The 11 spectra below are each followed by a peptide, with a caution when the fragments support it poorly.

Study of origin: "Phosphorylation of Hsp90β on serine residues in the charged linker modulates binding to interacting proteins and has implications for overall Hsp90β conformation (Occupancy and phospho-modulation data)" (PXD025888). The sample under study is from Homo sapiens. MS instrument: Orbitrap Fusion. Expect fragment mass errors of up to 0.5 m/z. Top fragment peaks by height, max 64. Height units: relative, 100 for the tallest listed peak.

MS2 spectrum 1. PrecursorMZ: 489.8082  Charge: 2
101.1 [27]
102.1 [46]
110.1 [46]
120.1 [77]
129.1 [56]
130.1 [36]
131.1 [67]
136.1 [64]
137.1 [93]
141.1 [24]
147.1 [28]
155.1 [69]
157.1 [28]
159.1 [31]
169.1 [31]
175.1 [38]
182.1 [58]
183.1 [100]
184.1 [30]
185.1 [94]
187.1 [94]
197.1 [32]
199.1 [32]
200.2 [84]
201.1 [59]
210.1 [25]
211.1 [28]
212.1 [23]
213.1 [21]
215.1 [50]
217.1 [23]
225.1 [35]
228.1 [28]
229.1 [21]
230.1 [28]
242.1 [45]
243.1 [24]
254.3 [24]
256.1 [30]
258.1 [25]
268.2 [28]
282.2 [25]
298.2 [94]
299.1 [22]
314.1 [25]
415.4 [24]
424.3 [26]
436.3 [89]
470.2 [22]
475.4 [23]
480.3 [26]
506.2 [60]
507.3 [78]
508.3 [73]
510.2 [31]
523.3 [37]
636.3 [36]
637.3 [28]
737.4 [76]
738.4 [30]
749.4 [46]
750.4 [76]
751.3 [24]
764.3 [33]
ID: unknown

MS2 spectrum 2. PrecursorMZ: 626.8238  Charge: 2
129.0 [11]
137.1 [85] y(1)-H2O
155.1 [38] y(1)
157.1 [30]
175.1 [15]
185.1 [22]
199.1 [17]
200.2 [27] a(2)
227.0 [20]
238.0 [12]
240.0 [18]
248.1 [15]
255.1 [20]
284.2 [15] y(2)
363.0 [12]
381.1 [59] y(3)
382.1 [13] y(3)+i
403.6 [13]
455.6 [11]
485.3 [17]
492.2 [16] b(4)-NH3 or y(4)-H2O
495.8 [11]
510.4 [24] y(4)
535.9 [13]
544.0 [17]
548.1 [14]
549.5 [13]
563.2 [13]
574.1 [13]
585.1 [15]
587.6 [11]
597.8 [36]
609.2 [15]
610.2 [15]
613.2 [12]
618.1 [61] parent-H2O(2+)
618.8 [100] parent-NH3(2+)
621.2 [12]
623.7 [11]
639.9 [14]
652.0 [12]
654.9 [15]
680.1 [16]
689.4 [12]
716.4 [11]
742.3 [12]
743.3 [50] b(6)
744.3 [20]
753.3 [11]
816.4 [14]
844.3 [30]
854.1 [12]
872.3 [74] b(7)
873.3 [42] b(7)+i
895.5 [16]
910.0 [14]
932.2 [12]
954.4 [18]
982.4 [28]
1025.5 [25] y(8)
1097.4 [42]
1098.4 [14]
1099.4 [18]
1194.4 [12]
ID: NLDR[Label:13C(6)15N(4)]PHEPEK[Label:13C(6)15N(2)]
Assignment confidence: 99%
Precursor error: +0.3 ppm

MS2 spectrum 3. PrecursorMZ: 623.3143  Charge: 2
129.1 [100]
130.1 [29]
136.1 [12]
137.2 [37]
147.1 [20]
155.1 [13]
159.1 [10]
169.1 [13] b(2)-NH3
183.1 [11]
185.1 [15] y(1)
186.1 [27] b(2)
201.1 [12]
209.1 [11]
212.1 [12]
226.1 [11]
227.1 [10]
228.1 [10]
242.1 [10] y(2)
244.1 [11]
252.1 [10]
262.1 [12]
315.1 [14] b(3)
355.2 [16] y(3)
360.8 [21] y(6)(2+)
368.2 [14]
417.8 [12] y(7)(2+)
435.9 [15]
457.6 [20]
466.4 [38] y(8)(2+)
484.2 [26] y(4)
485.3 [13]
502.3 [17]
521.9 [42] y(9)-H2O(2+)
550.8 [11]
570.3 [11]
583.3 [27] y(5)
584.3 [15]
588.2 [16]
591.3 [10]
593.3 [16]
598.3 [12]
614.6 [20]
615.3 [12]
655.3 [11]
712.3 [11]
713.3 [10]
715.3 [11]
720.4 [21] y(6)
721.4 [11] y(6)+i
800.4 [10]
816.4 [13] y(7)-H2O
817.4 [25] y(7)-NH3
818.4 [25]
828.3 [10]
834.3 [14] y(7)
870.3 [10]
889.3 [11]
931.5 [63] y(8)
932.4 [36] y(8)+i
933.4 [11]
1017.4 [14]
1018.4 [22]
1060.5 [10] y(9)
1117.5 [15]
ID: ANEPNHVELGR[Label:13C(6)15N(4)]
Assignment confidence: 99%
Precursor error: +0.3 ppm

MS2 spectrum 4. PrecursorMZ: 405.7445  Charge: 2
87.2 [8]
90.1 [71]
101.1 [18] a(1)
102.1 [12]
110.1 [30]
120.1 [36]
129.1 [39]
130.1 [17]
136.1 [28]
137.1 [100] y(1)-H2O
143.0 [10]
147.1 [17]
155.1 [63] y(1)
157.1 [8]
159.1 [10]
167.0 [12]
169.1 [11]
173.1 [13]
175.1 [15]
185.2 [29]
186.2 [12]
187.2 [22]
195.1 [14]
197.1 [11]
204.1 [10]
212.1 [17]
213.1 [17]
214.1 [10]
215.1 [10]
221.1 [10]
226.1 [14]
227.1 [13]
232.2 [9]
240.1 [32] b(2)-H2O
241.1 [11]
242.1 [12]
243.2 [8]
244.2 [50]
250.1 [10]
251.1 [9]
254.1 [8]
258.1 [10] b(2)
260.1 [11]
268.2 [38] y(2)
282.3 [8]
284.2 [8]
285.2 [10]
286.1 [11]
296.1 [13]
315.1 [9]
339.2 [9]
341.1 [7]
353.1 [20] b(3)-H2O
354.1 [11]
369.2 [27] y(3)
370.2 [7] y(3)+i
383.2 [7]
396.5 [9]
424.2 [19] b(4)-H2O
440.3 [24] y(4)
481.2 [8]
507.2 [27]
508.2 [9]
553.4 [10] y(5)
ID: QELATLK[Label:13C(6)15N(2)]
Assignment confidence: 99%
Precursor error: +0.8 ppm

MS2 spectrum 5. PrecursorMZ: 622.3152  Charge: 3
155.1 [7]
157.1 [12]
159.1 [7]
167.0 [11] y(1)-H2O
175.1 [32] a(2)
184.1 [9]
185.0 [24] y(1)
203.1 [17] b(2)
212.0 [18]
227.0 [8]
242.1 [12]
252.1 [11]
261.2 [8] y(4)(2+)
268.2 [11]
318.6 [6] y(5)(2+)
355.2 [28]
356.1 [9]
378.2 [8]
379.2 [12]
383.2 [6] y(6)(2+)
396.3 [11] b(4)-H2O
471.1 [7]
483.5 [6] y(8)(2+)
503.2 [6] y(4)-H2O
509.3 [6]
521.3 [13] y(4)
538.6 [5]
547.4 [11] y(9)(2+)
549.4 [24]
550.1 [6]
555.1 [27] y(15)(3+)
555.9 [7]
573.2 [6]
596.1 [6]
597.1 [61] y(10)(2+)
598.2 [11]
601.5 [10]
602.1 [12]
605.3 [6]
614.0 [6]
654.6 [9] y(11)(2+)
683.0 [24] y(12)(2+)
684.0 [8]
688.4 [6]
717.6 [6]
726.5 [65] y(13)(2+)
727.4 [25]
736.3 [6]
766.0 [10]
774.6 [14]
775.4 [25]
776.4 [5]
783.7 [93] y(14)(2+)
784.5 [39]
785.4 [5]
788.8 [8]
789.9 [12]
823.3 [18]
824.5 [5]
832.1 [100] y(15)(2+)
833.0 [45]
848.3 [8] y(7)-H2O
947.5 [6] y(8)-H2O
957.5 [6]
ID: TTPNSGDVQVTEDAVR[Label:13C(6)15N(4)]R[Label:13C(6)15N(4)]
Assignment confidence: 99%
Precursor error: +2.6 ppm

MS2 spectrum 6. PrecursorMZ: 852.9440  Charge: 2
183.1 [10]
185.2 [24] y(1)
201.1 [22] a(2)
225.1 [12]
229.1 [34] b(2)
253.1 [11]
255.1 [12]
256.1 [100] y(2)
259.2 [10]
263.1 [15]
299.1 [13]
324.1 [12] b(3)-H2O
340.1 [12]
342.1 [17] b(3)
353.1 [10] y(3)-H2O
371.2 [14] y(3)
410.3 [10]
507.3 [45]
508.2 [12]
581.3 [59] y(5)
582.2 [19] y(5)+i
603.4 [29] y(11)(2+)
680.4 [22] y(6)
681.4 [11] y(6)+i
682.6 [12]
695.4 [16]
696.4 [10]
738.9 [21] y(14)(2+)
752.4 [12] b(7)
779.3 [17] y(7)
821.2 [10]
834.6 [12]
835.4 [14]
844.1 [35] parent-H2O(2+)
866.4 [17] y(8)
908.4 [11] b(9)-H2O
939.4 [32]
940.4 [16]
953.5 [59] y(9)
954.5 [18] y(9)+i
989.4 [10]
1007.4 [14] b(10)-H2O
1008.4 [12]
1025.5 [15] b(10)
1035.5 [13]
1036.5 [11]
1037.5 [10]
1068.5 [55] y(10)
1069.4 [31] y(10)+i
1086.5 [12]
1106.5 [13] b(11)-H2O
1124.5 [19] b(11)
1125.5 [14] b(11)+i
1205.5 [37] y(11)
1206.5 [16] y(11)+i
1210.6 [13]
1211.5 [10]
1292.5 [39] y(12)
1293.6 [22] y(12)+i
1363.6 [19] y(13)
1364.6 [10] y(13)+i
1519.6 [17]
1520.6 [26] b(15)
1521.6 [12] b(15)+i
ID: EVLASHDSSVVPLDAR[Label:13C(6)15N(4)]
Assignment confidence: 99%
Precursor error: +1.0 ppm

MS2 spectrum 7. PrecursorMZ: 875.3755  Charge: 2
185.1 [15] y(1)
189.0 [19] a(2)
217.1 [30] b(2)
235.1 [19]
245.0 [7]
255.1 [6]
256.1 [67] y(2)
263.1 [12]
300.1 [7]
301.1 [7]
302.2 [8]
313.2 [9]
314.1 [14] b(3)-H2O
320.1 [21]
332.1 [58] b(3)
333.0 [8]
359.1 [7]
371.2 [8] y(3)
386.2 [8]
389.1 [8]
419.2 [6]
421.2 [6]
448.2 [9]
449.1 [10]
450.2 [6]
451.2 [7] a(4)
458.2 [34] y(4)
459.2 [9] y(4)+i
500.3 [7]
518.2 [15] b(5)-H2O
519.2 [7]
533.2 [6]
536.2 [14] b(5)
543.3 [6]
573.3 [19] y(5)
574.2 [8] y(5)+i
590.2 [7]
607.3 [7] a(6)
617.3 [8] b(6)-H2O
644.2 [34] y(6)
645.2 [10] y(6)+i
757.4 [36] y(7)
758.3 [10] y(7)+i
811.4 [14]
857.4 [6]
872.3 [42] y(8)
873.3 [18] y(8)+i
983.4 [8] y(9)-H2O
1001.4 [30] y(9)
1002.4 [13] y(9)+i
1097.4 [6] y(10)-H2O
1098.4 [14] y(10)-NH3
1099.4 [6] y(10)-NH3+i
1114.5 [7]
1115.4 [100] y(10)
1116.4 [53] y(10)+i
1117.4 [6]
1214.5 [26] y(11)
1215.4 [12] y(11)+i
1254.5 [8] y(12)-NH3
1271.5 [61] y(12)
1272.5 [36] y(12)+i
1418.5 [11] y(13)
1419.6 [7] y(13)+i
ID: SEDFGVNEDLADSDAR[Label:13C(6)15N(4)]
Assignment confidence: 99%
Precursor error: -0.0 ppm

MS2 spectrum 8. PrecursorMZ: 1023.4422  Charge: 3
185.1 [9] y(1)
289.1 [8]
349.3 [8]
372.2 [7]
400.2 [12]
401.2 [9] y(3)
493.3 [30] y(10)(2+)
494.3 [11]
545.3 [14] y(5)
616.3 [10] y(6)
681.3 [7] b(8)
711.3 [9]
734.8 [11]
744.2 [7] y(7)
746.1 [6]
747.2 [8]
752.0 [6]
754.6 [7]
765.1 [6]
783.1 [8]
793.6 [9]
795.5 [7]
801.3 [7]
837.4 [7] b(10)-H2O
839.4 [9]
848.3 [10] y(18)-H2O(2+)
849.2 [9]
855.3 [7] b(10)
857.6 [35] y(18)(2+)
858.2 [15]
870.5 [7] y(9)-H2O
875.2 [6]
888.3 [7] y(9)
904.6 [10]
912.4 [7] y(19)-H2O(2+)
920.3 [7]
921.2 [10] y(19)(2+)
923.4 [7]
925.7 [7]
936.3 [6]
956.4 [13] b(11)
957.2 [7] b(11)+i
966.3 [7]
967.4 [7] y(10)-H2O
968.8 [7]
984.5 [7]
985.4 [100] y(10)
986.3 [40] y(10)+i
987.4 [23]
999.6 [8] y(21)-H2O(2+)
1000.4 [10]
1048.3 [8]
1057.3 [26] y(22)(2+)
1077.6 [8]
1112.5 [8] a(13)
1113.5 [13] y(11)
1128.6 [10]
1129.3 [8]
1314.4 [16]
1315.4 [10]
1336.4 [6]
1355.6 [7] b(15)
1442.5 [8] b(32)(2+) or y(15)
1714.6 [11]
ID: TSSGSSSSSSTPSSQPSSQGGSQPGSQAGSSER[Label:13C(6)15N(4)]
Assignment confidence: 99%
Precursor error: -0.9 ppm

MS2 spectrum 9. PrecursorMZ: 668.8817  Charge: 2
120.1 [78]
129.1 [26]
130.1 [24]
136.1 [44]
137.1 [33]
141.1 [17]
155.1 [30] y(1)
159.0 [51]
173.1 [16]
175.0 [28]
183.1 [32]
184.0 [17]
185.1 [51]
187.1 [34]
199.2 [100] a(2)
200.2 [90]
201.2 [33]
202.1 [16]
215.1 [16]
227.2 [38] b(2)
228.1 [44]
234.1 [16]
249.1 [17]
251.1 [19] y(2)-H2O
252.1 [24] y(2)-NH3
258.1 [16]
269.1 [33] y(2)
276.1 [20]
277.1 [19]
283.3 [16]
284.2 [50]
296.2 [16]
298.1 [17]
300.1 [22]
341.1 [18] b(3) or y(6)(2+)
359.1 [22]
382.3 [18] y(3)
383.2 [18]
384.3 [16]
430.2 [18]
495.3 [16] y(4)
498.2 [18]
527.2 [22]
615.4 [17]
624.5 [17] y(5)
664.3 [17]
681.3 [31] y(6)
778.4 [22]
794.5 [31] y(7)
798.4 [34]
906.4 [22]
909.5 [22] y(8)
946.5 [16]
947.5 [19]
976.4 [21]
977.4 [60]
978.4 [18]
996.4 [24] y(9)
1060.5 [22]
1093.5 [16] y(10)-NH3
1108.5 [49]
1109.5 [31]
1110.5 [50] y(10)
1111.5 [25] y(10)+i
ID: LLNSDLGELINK[Label:13C(6)15N(2)]
Assignment confidence: 99%
Precursor error: -0.1 ppm

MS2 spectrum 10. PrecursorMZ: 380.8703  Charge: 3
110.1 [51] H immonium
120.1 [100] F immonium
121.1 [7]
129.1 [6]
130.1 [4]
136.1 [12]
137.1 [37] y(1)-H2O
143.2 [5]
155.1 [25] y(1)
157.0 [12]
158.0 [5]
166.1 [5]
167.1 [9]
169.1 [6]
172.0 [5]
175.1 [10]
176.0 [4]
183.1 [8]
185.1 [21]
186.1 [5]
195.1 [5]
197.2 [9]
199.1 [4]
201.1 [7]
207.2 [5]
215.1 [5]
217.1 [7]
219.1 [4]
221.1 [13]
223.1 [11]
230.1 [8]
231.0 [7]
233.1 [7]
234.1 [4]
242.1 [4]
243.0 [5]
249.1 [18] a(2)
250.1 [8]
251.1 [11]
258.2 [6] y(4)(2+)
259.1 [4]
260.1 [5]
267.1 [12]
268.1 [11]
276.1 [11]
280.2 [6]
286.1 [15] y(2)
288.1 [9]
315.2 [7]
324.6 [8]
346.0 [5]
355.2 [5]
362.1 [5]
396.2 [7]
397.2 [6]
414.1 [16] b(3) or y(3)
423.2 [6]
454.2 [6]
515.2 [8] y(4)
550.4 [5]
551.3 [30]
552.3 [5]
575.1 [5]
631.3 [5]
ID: FEHLVTQMK[Label:13C(6)15N(2)]
Assignment confidence: 90%
Precursor error: +0.2 ppm

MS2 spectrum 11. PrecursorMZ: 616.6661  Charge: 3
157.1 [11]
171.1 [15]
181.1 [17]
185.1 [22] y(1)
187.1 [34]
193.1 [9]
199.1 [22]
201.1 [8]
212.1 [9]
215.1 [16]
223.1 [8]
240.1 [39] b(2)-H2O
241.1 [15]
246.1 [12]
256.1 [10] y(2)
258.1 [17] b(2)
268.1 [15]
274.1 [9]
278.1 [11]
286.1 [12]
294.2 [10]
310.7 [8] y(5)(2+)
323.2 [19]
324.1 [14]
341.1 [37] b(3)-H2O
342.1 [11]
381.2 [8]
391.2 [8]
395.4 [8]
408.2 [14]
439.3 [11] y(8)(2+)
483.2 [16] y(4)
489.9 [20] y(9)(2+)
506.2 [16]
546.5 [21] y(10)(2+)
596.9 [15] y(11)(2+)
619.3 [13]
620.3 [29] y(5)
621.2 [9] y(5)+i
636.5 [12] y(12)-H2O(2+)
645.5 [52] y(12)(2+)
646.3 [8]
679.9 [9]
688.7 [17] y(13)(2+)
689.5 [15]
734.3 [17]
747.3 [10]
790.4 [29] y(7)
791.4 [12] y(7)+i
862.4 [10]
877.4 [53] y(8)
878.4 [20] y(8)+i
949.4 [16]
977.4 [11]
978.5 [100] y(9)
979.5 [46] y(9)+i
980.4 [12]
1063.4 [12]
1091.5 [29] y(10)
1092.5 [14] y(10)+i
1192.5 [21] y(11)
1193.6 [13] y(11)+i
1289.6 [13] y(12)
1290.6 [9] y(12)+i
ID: EQTLSPTITSGLHNIAR[Label:13C(6)15N(4)]
Assignment confidence: 99%
Precursor error: -0.6 ppm